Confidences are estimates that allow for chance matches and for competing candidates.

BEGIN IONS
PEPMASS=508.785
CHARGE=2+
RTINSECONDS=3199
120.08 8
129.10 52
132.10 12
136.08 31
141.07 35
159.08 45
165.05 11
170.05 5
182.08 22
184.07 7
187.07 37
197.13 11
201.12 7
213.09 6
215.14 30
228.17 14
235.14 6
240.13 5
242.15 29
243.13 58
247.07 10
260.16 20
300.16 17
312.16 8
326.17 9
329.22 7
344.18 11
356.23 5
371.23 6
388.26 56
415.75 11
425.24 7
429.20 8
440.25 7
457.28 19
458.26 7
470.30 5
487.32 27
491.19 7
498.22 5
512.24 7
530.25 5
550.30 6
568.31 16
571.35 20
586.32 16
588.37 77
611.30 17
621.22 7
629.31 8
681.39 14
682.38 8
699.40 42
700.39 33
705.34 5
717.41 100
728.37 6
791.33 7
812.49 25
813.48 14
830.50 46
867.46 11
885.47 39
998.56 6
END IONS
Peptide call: GEIETVKQL, 99%
Precursor neutral mass: 1015.555 Da; Stretches of unproven order: G1-E2
Fragment ions: 717.41 y6, 588.37 y5, 243.13 y2-NH3, 388.26 y3, 830.50 y7, 159.08 a2, 699.40 y6-H2O, 885.47 b8, 187.07 b2, 700.39 y6-NH3, 242.15 y2-H2O, 487.32 y4, 812.49 y7-H2O, 260.16 y2, 571.35 y5-NH3, 457.28 int TVKQ, 611.30 b6-H2O, 300.16 b3, 813.48 y7-NH3, 228.17 int VK, 132.10 y1, 344.18 int IET, 415.75 y7(2+), 867.46 b8-H2O, 326.17 int IET-H2O, 629.31 b6, 429.20 b4, 512.24 b5-H2O, 329.22 int TVK, 458.26 int ETVK, 201.12 int TV, 371.23 y3-NH3, 356.23 int VKQ, 470.30 y4-NH3, 530.25 b5

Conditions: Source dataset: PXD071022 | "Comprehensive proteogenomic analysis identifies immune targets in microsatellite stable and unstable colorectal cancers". Sample origin: Homo sapiens. Experimental condition: material: primary tumor tissue (sigmoid colon); clinical group: colon adenocarcinoma; extract: HLA class I peptides (W6/32 immunoprecipitation). There was no protease digestion in this experiment. Spectra from Orbitrap Ascend.